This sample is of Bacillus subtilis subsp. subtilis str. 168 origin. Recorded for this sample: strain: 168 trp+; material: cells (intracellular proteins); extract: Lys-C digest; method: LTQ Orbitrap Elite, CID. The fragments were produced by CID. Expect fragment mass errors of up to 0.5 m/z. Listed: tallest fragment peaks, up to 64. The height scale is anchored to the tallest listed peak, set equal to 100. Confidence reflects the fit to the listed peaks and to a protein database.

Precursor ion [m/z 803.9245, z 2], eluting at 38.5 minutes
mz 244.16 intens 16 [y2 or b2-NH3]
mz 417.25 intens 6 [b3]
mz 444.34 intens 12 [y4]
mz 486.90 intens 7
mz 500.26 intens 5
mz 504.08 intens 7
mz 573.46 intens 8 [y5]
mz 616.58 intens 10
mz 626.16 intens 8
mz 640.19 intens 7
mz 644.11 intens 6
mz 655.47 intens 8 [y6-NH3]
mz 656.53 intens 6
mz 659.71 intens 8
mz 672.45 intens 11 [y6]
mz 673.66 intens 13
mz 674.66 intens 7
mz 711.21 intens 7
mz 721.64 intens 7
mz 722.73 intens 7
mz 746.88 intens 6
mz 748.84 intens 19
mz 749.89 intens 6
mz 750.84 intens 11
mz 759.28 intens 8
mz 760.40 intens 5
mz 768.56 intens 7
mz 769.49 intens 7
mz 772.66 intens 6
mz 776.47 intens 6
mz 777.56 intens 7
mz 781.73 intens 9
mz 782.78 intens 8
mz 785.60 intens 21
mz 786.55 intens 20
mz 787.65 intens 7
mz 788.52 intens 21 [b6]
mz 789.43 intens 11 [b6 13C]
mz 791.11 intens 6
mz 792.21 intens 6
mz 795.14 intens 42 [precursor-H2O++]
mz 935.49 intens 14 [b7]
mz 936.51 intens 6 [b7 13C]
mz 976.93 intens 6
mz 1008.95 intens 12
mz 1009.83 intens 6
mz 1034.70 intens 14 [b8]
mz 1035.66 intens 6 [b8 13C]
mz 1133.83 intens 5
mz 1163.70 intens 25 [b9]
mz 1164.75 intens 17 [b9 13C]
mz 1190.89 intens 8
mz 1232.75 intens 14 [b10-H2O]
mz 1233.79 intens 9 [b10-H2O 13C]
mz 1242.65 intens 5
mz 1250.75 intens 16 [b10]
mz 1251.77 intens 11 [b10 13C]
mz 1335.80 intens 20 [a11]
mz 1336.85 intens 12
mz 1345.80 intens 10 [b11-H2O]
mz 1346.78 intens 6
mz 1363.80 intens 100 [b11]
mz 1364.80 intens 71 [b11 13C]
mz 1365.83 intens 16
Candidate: YPREIEFVESLPK
Conf.: confident
Monoisotopic mass: 1605.8403 Da; Precursor mass error: -3.6 ppm; Backbone bonds with an ion: 7 of 12; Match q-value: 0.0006; Observed mass: 1605.834 Da